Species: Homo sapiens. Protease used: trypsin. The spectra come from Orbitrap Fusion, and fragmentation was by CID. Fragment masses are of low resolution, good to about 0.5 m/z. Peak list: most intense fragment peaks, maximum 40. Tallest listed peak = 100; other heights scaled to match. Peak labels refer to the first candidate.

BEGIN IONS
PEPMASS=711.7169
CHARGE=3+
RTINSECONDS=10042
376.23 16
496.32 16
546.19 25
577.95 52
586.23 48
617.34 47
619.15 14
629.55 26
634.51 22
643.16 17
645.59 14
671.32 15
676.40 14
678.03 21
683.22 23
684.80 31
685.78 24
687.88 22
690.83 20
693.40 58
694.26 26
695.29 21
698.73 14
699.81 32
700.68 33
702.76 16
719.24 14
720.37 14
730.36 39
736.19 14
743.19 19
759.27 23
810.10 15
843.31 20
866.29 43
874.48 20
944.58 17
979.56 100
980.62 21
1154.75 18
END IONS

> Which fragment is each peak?
546.19 [y4] | 617.34 [y5 +A] | 730.36 [y6 +I] | 843.31 [y7 +L] | 944.58 [y8 +T] | 1154.75 [y10 +PI] | 577.95 [y10^2] | 634.51 [y11^2 +L] | 736.19 [y13^2 +GF] | 719.24 [b5] | 866.29 [b6 +F] | 979.56 [b7 +L] | 702.76 [b11^2] | 759.27 [b12^2 +I] | 586.23 [b9-H2O^2] | 693.40 [b11-H2O^2] | 980.62 [b7 isotope]

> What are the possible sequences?
(tmt)-MDADGFLPITLIASFHR
Probability correct: 99%
Next best: none found

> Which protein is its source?
La-related protein 1 (LARP1, Q6PKG0), residues 430 to 446.

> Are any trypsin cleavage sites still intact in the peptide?
Missed cleavages: none.

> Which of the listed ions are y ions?
y4, y5, y6, y7, y8, y10, y11 and y13.

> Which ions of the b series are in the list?
b5, b6, b7, b11 and b12.